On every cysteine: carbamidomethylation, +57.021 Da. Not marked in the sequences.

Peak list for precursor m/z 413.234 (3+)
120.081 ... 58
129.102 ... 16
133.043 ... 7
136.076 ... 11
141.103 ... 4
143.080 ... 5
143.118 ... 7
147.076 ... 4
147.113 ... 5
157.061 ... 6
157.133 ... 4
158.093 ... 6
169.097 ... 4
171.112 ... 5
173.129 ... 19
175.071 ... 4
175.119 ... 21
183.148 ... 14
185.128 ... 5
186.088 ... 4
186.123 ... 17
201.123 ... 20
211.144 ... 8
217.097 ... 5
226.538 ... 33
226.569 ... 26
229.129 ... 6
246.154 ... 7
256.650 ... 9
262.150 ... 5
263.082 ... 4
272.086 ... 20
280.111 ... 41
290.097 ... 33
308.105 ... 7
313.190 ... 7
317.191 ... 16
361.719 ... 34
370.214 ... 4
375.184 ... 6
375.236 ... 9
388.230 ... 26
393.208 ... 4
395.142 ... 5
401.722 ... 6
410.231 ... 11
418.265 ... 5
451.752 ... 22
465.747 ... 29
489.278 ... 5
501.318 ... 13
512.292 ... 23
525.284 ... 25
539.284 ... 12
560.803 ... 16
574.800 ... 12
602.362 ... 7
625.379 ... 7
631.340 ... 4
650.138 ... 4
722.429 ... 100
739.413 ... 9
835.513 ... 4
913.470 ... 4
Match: ISSDIPLHLSR, 99%
Calculated monoisotopic mass: 1236.6826 Da | Intensity explained: 37% | Bonds covered: 8 of 10 | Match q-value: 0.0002 | Source protein: Pyruvate-formate lyase-activating enzyme (Ferpe_1093, H9UCF5) | Residues: 254-264 | Measured neutral mass: 1236.680 Da
Ions assigned:
120.081 ... 58 [?]
129.102 ... 16 [?]
133.043 ... 7 [?]
136.076 ... 11 [?]
141.103 ... 4 [?]
143.080 ... 5 [?]
143.118 ... 7 [?]
147.076 ... 4 [?]
147.113 ... 5 [?]
157.061 ... 6 [?]
157.133 ... 4 [?]
158.093 ... 6 [y1-NH3]
169.097 ... 4 [?]
171.112 ... 5 [?]
173.129 ... 19 [a2]
175.071 ... 4 [?]
175.119 ... 21 [y1]
183.148 ... 14 [?]
185.128 ... 5 [?]
186.088 ... 4 [?]
186.123 ... 17 [?]
201.123 ... 20 [b2]
211.144 ... 8 [?]
217.097 ... 5 [?]
226.538 ... 33 [?]
226.569 ... 26 [?]
229.129 ... 6 [?]
246.154 ... 7 [?]
256.650 ... 9 [y4^2]
262.150 ... 5 [y2]
263.082 ... 4 [?]
272.086 ... 20 [int(SSD-H2O)]
280.111 ... 41 [?]
290.097 ... 33 [int(SSD)]
308.105 ... 7 [?]
313.190 ... 7 [y5^2]
317.191 ... 16 [?]
361.719 ... 34 [y6^2]
370.214 ... 4 [?]
375.184 ... 6 [?]
375.236 ... 9 [y3]
388.230 ... 26 [?]
393.208 ... 4 [?]
395.142 ... 5 [?]
401.722 ... 6 [?]
410.231 ... 11 [?]
418.265 ... 5 [y7^2]
451.752 ... 22 [?]
465.747 ... 29 [?]
489.278 ... 5 [?]
501.318 ... 13 [?]
512.292 ... 23 [y4]
525.284 ... 25 [?]
539.284 ... 12 [?]
560.803 ... 16 [?]
574.800 ... 12 [?]
602.362 ... 7 [?]
625.379 ... 7 [y5]
631.340 ... 4 [?]
650.138 ... 4 [?]
722.429 ... 100 [y6]
739.413 ... 9 [?]
835.513 ... 4 [y7]
913.470 ... 4 [?]

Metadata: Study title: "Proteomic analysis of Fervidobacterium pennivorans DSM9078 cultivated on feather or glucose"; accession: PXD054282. The biological material was derived from Fervidobacterium pennivorans DSM 9078. Experimental condition: strain: DSM 9078; genome: CP003260. Peptides were generated by digestion with trypsin. Instrument used: Orbitrap Exploris 480.